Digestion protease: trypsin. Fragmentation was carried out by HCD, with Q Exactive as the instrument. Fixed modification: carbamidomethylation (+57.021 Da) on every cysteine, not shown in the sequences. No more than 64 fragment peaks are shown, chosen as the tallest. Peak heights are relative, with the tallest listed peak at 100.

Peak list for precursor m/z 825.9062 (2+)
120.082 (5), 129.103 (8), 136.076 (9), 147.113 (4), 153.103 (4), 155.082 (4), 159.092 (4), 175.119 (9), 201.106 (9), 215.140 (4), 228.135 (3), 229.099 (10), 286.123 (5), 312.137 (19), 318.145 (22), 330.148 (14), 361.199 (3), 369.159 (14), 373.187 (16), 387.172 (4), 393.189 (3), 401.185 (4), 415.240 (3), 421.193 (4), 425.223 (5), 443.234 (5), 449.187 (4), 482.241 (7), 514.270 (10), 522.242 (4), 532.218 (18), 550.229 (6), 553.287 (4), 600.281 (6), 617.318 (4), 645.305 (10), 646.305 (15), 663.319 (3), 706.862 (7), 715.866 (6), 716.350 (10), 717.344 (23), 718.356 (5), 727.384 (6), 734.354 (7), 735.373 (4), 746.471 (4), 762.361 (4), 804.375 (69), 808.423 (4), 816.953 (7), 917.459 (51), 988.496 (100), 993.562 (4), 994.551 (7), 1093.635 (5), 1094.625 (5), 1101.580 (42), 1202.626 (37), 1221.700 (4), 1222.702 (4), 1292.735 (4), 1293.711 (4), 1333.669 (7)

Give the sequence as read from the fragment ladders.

Neutral mass 1649.798 Da (precursor m/z 825.9062, 2+).

y series, C-terminal residue first, counted from water plus a proton (19.018):
y1 175.119: +156.101 = R
y2 361.199: +186.080 = W
y ion 646.305: +285.106 = a gap, left open
y ion 717.344: +71.039 = A
y ion 804.375: +87.031 = S
y ion 917.459: +113.084 = L/I
y ion 988.496: +71.037 = A
y ion 1101.580: +113.084 = L/I
y ion 1202.626: +101.046 = T
y ion 1333.669: +131.043 = M
From: last y ion; to: whole peptide (MH+); difference: 317.14 = perhaps M + W (order unknown)

Starting from a proton (1.007), the b series reads from the N-terminus:
b ion 318.145: +317.138 = perhaps M + W (order unknown)
b ion 449.187: +131.042 = M
b ion 550.229: +101.042 = T
b ion 663.319: +113.090 = L/I
b ion 734.354: +71.035 = A

Putting the steps together: [317.138]MTLALSA[285.106]WR. This is not a full sequence. L = Leu or Ile.

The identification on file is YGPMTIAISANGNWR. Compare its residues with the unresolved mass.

317.138: YGP, 317.138 by calculation
285.106: NGN, 285.107 by calculation
Whole peptide: calculated 1649.798 Da, measured 1649.798.

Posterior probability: 99%
Fragment matches: 136.076 = imm(Y), 155.082 = internal GP, 159.092 = imm(W), 175.119 = y1+, 201.106 = internal PM-CO, 215.140 = internal TI, 229.099 = internal PM, 286.123 = internal GPM, 312.137 = internal PMT-H2O, 318.145 = b3+, 330.148 = internal PMT, 361.199 = y2+, 387.172 = internal GPMT, 421.193 = a4+, 443.234 = internal PMTI, 449.187 = b4+, 514.270 = internal PMTIA, 522.242 = a5+, 532.218 = b5-H2O+, 550.229 = b5+, 645.305 = b6-H2O+, 646.305 = y5+, 663.319 = b6+, 706.862 = y13-H2O++, 715.866 = y13++, 716.350 = b7-H2O+, 717.344 = y6+, 734.354 = b7+, 735.373 = y14-H2O++, 804.375 = y7+, 917.459 = y8+, 988.496 = y9+, 1101.580 = y10+, 1202.626 = y11+, 1333.669 = y12+